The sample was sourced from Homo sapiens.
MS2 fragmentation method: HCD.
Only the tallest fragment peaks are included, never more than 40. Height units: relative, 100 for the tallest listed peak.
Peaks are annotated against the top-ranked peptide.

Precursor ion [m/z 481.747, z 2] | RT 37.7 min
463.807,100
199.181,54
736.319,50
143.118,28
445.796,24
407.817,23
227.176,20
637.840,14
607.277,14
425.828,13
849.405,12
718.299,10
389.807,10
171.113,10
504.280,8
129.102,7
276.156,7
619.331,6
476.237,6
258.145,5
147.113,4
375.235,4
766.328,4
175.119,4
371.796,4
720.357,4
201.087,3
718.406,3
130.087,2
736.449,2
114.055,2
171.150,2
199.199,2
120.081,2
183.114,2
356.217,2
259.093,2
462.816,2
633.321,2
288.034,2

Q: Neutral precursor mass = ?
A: Evaluating 2 × (m/z − 1.00728) gives 961.479 Da.

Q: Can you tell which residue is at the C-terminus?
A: K, that is, lysine.

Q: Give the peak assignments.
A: 147.113 y1+ +K, 276.156 y2+ +E, 476.237 y4+ +AE, 607.277 y5+ +M, 736.319 y6+ +Q(deam), 849.405 y7+ +L, 227.176 b2+ +LL, 356.217 b3+ +Q(deam), 129.102 y1-H2O+, 130.087 y1-NH3+, 258.145 y2-H2O+, 199.181 a2+

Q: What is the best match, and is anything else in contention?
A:
1. LLQ(deam)MAEEK 0.99

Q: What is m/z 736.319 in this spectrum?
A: The annotation at m/z 736.319 is y6+, which stands for the last 6 residues (QMAEEK), charge 1+.

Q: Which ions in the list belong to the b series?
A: b2 and b3.

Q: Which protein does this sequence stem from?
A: Gamma-taxilin (TXLNG, Q9NUQ3), residues 410 to 417.

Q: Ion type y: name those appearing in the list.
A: y1, y2, y4, y5, y6 and y7.